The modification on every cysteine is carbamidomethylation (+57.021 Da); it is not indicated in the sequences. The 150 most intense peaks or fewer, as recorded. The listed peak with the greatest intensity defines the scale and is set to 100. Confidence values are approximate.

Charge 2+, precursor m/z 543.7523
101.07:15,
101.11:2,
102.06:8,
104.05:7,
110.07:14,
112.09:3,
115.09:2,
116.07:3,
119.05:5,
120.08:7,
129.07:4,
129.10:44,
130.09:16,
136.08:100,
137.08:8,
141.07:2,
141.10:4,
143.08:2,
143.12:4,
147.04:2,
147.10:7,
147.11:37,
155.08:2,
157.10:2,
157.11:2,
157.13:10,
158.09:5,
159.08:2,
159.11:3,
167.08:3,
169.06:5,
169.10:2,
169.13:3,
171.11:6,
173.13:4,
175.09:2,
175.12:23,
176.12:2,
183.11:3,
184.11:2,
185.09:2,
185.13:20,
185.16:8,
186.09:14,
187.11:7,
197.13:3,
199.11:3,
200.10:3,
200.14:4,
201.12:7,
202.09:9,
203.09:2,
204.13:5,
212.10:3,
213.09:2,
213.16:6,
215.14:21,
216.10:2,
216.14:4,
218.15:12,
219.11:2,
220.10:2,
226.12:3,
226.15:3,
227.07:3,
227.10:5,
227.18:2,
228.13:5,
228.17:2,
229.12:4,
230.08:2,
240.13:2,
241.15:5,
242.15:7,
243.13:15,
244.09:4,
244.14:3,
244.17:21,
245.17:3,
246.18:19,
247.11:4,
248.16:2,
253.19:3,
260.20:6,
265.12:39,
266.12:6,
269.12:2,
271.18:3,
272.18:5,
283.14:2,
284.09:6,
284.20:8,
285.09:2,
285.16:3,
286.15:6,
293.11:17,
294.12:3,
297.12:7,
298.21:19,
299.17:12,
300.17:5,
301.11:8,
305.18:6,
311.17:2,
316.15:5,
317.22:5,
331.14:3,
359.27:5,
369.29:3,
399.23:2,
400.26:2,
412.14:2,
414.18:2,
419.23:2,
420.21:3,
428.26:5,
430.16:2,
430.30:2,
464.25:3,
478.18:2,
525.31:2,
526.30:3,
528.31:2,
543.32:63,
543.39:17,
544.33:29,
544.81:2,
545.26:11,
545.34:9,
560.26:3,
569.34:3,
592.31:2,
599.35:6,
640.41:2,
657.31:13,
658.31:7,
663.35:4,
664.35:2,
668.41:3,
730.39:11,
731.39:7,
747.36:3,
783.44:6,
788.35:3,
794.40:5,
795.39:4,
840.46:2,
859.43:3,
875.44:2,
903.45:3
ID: YEMAQM(+15.99)VAK
Estimated confidence: 98%
Mods: oxidation on M6 | Molecular formula: C46H75N11O15S2 | Monoisotopic mass: 1085.4886 Da | Cleavages seen: 7 of 8 | Order not shown by the fragments: Y1-E2
Fragment ions:
imm Y: 136.08
y1-H2O: 129.10
a2: 265.12
y1: 147.11
b2: 293.11
y1-NH3: 130.09
imm Q: 101.07
y2: 218.15
y7-CH4SO: 730.39
imm Y+i: 137.08
imm E: 102.06
y7-CH4SO+i: 731.39
imm M: 104.05
y2-NH3: 201.12
a2+i: 266.12
y6-CH4SO: 599.35
y7: 794.40
y3: 317.22
y2-H2O: 200.14
y7+i: 795.39
y6: 663.35
int. MAQ: 331.14
b2+i: 294.12
y4: 464.25
y8-CH4SO: 859.43
imm K: 101.11
y6+i: 664.35
int. MAQM(+15.99): 478.18
y5: 592.31
y4-CH4SO: 400.26
y5-CH4SO: 528.31

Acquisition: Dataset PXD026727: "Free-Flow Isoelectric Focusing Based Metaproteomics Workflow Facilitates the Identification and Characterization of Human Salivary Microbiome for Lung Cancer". A metaproteomics workflow combining differential centrifugation, filtration and free-flow isoelectric focusing (FFIEF) was developed to reduce host interference and enrich low-abundant bacteria in saliva. Pooled saliva microbiome samples from healthy subjects and lung cancer patients were fractionated into 8 FFIEF fractions and compared to characterise lung cancer-associated bacteria and functions. The digesting enzyme was trypsin. MS instrument: Q Exactive Plus | fragmentation: HCD.